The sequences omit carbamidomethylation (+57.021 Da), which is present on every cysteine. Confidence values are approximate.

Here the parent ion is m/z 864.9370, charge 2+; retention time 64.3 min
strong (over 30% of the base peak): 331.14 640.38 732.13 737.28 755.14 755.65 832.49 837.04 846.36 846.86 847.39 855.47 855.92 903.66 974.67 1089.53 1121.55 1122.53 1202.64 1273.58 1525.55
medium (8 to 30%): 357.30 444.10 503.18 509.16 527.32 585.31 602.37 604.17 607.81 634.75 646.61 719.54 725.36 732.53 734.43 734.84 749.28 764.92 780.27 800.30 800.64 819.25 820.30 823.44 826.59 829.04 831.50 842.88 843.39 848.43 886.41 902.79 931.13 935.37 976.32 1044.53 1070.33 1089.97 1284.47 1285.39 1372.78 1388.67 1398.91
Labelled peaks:
855.47,precursor-18^2
832.49,y9
903.66,y10
1089.53,y12
974.67,y11
737.28,b7-18
640.38,b6
1525.55,b16
1273.58,y14
1202.64,y13
755.14,b7
826.59,b8
1388.67,y15
527.32,b5
509.16,b5-18
585.31,b12^2
886.41,y10-17
What it could be:
  (pyro)-QKTDALDAAGNTTAAIGK (confidence 0.99)
Modified residues: cyclisation to pyroglutamate on the N-terminus
Theoretical neutral mass: 1727.8690 Da
Bonds covered: 9 of 17
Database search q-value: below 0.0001
Observed mass: 1727.859 Da

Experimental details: The origin of the sample is Prymnesium parvum. Sample conditions: strain: 12B1; material: lyophilized cell pellet; extract: tryptic peptides (urea/SDS lysate). Digestion: trypsin. Setup: Orbitrap Fusion, CID. Low-resolution MS/MS; allow 0.5 m/z on fragment masses.